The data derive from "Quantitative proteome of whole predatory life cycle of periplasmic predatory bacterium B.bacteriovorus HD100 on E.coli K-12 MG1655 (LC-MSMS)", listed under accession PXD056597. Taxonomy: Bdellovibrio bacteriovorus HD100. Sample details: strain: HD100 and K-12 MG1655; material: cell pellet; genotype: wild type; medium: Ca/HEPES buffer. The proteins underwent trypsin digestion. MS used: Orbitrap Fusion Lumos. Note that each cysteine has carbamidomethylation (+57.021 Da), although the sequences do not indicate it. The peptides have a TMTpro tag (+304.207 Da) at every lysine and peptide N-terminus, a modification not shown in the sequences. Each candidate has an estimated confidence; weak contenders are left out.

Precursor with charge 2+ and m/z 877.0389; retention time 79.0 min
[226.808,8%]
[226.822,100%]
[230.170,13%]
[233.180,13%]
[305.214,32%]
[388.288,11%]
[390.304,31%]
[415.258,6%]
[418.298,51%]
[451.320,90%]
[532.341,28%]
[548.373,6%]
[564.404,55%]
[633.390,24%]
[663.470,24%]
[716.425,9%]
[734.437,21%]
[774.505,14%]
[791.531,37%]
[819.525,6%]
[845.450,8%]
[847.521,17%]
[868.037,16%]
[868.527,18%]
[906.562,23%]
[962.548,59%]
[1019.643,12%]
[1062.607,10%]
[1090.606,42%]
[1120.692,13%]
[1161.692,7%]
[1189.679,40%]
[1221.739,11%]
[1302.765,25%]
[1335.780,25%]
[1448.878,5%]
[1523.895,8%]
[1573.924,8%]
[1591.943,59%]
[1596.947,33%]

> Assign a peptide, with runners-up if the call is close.
INTTLDQVLK 99%

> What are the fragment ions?
y1 451.320
y2 564.404
y3 663.470
y4 791.531
y5 906.562
y6 1019.643
y7 1120.692
y8 1221.739
y9 1335.780
b1 418.298
b2 532.341
b3 633.390
b4 734.437
b5 847.521
b6 962.548
b7 1090.606
b8 1189.679
b9 1302.765
y4-NH3 774.505
b4-H2O 716.425
a1 390.304
a5 819.525
a7 1062.607
precursor-H2O 2+ 868.037
precursor-NH3 2+ 868.527
tag ion 305.214

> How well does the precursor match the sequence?
m/z (calc) = 877.0394; error = -0.6 ppm.

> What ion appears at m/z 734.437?
m/z 734.437 is assigned as b4, that is, the first 4 residues (INTT), charge 1+.

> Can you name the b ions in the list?
b1, b2, b3, b4, b5, b6, b7, b8 and b9.